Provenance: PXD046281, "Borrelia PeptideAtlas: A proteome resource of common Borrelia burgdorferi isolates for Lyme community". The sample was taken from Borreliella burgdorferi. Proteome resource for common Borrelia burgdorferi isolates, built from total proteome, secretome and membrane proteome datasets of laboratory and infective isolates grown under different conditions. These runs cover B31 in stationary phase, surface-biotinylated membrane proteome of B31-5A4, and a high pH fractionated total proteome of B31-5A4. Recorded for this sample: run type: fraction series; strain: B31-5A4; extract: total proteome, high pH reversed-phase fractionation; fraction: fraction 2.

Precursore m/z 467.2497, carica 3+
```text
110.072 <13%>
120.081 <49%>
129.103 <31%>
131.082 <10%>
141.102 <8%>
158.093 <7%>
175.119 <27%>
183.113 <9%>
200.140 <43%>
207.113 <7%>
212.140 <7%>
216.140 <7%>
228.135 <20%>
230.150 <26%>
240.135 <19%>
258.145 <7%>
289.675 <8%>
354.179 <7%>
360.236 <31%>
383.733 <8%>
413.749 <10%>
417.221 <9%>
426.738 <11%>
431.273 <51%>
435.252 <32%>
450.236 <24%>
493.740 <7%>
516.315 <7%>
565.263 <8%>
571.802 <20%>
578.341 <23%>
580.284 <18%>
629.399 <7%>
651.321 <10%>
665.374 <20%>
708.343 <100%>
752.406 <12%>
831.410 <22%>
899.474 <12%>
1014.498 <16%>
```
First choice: no confident match